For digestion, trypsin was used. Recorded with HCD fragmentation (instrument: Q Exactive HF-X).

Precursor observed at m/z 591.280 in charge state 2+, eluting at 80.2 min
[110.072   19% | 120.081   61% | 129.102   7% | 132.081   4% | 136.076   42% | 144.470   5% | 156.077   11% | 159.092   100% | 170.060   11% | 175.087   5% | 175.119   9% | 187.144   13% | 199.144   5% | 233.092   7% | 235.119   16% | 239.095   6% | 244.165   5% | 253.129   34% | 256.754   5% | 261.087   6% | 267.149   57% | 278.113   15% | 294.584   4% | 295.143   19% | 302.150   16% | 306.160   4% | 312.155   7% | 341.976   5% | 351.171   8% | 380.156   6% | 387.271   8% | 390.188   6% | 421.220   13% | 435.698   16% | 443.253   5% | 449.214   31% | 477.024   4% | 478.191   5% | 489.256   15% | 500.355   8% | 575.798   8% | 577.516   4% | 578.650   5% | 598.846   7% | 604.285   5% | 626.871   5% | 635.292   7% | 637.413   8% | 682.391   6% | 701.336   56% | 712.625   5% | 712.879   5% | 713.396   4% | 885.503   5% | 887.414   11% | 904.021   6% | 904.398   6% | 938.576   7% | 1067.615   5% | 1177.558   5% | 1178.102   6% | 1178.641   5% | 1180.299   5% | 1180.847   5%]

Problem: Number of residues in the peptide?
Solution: Residue count: 9.

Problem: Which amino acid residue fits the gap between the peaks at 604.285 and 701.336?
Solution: Observed 97.051, residue mass 97.053, matched to proline (P).

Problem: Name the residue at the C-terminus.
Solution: Histidine, i.e. H.

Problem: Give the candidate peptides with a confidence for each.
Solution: FFWPDVHPH, probability 99%

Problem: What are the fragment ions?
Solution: 156.077 -> y1 | 253.129 -> y2 | 390.188 -> y3 | 489.256 -> y4 | 604.285 -> y5 | 701.336 -> y6 | 351.171 -> y6^2+ | 887.414 -> y7 | 295.143 -> b2 | 235.119 -> y2-H2O | 267.149 -> a2 | 312.155 -> internal-PDV | 449.214 -> internal-PDVH | 110.072 -> H immonium | 120.081 -> F immonium | 159.092 -> W immonium